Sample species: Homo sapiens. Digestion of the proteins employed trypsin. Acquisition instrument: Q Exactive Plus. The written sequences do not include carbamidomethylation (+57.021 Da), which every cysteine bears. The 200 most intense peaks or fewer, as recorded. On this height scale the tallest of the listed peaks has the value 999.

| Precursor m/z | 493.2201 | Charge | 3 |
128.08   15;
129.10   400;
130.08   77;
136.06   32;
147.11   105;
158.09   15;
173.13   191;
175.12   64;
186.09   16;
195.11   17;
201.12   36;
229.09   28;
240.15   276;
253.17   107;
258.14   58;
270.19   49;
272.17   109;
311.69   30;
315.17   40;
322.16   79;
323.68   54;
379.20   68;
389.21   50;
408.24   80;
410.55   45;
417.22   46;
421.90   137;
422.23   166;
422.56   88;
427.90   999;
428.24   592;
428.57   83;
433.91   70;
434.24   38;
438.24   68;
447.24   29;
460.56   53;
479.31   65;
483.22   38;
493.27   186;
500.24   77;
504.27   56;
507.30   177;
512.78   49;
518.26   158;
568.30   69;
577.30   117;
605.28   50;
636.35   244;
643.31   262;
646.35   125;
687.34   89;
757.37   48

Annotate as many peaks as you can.
147.11 → y1
389.21 → y3
195.11 → y3^2
518.26 → y4
646.35 → y5
323.68 → y5^2
270.19 → b2
129.10 → y1-H2O
130.08 → y1-NH3
258.14 → y2-NH3
500.24 → y4-H2O
315.17 → y5-NH3^2
379.20 → y6-H2O^2
253.17 → b2-NH3
605.28 → b5-H3PO4
460.56 → precursor-H3PO4^3

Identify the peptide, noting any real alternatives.
IRS[+79.9663]S[+79.9663]VEKENQK
Est. probability: 99%

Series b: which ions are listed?
b2.

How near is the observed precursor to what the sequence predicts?
m/z (calc) = 493.2198; error = +0.7 ppm.